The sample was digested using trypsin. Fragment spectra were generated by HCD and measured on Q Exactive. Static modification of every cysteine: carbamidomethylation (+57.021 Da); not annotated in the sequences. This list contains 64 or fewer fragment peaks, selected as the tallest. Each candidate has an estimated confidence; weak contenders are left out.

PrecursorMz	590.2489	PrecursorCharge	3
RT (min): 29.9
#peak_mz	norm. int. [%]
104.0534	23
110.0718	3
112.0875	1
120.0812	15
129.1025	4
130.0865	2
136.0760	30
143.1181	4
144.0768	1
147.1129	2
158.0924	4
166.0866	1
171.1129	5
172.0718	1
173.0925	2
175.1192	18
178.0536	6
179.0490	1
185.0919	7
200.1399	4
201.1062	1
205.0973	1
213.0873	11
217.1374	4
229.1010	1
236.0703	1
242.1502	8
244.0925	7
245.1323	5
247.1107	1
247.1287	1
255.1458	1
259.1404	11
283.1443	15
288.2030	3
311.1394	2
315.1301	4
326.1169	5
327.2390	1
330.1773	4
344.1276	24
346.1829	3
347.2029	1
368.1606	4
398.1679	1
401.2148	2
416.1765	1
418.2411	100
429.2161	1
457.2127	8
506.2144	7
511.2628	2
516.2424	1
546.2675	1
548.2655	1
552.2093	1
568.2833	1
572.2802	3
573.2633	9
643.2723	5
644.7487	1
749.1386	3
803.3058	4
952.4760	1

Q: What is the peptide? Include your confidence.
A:
1. YFGLANGNECHCGNR - confident, 99%

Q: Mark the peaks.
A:
immonium H	110.07
immonium R-NH3	112.09
immonium F	120.08
immonium Y	136.08
y1-NH3	158.09
y1	175.12
int. GLA	242.15
a2	283.14
b2	311.14
y3	346.18
b3	368.16
y4	506.21
y9^2	552.21
y5	643.27
y11^2	644.75
y6	803.31